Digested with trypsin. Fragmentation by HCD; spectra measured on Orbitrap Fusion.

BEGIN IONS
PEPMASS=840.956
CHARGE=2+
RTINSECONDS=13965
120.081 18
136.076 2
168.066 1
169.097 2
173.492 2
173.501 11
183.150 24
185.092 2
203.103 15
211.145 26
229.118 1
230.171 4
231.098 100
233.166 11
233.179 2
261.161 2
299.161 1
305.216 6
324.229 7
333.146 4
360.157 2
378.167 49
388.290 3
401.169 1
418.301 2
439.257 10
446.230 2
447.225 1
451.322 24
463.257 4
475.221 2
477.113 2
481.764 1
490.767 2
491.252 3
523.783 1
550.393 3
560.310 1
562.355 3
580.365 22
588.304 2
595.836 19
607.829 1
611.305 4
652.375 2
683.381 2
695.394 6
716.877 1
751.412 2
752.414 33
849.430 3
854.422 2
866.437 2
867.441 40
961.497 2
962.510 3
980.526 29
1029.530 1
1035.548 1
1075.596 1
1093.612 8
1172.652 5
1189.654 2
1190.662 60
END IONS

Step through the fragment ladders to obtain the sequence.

The uncharged mass of the precursor at m/z 840.956 (2+) is 1679.897 Da.

y ladder as read from the C-terminus, with water plus a proton (19.018) as the base:
y1 451.322: +432.304 = K(+304.21)
y2 580.365: +129.043 = E
y3 695.394: +115.029 = D
y4 752.414: +57.020 = G
y5 867.441: +115.027 = D
y6 980.526: +113.085 = L/I
y7 1093.612: +113.086 = L/I
y8 1190.662: +97.050 = P
Step from the last y ion to MH+: 490.24 = a gap that this step does not resolve

For the b series, read from the N-terminus and start from a proton (1.007):
b2 231.098: +230.091 = a gap that may be E + T, or M + V (this step gives no order)
b3 378.167: +147.069 = F
b4 491.252: +113.085 = L/I
b5 588.304: +97.052 = P

What the steps support is <230.091>FLPLLDGDEK[TMTpro]; they leave the rest open. L stands for leucine or isoleucine, which have the same mass.

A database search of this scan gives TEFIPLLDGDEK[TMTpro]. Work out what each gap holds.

230.091 Da is TE, whose residues add up to 230.090.
Total: 1679.894 Da calculated, 1679.897 Da from the precursor.

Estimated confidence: very high, 99%
Annotation: 120.081 F immonium, 183.150 int. IP-28, 203.103 a2, 211.145 int. IP, 229.118 int. LD, 231.098 b2, 233.166 int. FI-28, 261.161 int. FI, 305.216 tag ion, 324.229 int. IPL, 360.157 b3-18, 378.167 b3, 401.169 int. LDGD, 439.257 int. PLLD, 451.322 y1, 463.257 a4, 481.764 y6-18^2+, 490.767 y6^2+, 491.252 b4, 560.310 a5, 562.355 y2-18, 580.365 y2, 588.304 b5, 595.836 y8^2+, 611.305 int. PLLDGD, 652.375 y9^2+, 683.381 b6-18, 695.394 y3, 752.414 y4, 849.430 y5-18, 867.441 y5, 962.510 y6-18, 980.526 y6, 1075.596 y7-18, 1093.612 y7, 1172.652 y8-18, 1190.662 y8